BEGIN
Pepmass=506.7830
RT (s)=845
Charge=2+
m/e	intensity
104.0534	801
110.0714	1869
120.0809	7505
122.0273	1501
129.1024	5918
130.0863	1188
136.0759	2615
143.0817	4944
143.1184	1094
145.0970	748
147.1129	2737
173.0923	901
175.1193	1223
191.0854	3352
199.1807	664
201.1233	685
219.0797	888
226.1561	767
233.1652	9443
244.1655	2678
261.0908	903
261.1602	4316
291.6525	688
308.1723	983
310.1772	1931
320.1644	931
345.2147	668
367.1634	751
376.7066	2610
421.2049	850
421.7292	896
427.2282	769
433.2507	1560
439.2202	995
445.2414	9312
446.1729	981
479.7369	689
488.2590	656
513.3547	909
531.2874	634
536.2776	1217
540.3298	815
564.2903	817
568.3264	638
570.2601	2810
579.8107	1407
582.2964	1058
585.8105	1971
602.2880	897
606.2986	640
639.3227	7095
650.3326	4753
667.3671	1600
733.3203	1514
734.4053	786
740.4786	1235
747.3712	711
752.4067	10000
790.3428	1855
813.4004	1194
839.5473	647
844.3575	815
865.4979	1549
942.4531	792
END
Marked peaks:
imm H	110.0714
imm F	120.0809
y1-H2O	129.1024
y1-NH3	130.0863
y1	147.1129
a2	233.1652
b2	261.1602
y5++	291.6525
int(IGH)	308.1723
y6++	320.1644
y7++	376.7066
y4-H2O	427.2282
y8++	433.2507
y4	445.2414
a5	540.3298
y5-H2O	564.2903
b5	568.3264
y5	582.2964
y6	639.3227
y7	752.4067
y8	865.4979
Possible peptides: {"FLIGHPNSK": 0.99}
Modified residues: none
Elemental formula: C47H73N13O12
Explained intensity: 55%
From protein: Glycosyl transferase, group 1 (MMP1293, Q6LXQ6)
Location: 233-241
Taxon: Methanococcus maripaludis
Observed mass: 1011.551 Da
Stretches of unproven order: P6-S8

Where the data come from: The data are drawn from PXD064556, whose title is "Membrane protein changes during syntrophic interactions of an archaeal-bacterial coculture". The study's record names Nitratidesulfovibrio vulgaris str. Hildenborough and Methanococcus maripaludis S2. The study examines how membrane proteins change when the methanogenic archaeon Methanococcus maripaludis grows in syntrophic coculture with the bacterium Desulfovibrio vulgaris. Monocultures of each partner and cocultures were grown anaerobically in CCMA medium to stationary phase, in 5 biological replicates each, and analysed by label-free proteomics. Sample conditions: treatment: monoculture; material: whole cells; medium: CCMA medium, anaerobic, 37 °C; time: stationary phase. The protease here was trypsin. Setup: Orbitrap Exploris 480, HCD.